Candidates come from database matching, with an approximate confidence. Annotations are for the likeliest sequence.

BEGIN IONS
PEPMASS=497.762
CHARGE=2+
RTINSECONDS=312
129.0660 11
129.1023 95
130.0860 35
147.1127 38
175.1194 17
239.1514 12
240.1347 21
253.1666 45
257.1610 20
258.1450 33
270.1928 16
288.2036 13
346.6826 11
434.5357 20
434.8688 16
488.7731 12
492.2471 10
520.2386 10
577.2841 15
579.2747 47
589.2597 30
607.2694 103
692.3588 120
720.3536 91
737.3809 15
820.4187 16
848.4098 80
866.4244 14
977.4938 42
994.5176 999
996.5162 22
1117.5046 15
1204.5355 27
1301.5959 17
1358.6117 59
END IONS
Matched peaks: y1 at 147.1127; y6 at 737.3809; y7 at 866.4244; b2 at 258.1450; b4 at 492.2471; b5 at 607.2694; b6 at 720.3536; b7 at 848.4098; y1-H2O at 129.1023; y1-NH3 at 130.0860; y2-H2O at 257.1610; b2-H2O at 240.1347; b5-H2O at 589.2597; a5 at 579.2747; a6 at 692.3588; a7 at 820.4187; parent at 994.5176
Sequence: KEFSDLQK [very strong]
PTMs: none
Explained intensity: 82%
Backbone bonds with an ion: 6 of 7
Precursor neutral mass: 993.509 Da
Order not fixed by the main ion series: F3-S4

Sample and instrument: The proteins had been digested by trypsin. Which instrument? Q Exactive.